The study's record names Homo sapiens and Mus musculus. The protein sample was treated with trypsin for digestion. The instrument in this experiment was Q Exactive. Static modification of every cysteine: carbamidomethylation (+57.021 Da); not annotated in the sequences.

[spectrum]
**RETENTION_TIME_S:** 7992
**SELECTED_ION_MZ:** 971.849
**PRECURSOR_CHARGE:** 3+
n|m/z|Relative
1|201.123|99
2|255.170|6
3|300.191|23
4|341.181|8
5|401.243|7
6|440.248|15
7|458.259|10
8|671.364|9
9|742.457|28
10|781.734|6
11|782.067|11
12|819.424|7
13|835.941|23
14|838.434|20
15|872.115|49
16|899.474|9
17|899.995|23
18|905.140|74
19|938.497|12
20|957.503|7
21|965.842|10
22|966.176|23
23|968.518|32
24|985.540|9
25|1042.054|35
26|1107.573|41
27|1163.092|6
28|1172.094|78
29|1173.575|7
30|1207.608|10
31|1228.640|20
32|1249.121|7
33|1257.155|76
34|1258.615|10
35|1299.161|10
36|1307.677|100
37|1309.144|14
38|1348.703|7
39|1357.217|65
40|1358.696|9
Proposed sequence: TVVTGIEMFHKSLERAEAGDNLGALVR
Probability correct: 0.99
Also possible: none in contention
PTMs: none; Elemental formula: C126H209N37O40S; Calculated mass: 2912.5178 Da; Share of listed intensity explained: 86%; Neutral mass: 2912.525 Da; Order taken from the database: T1-V2, S12-E14, R15-E17, A18-D20, N21-R27
Fragment assignments:
* 201.123 = b2
* 300.191 = b3
* 401.243 = b4
* 440.248 = b5-H2O
* 458.259 = b5
* 671.364 = y13++
* 742.457 = y7
* 835.941 = y16++
* 872.115 = y24+++
* 899.995 = y17++
* 905.140 = y25+++
* 965.842 = p-H2O+++
* 966.176 = p-NH3+++
* 968.518 = y18++
* 985.540 = y10
* 1042.054 = y19++
* 1107.573 = y20++
* 1163.092 = y21-H2O++
* 1172.094 = y21++
* 1228.640 = y22++
* 1257.155 = y23++
* 1299.161 = y24-NH3++
* 1307.677 = y24++
* 1348.703 = y25-NH3++
* 1357.217 = y25++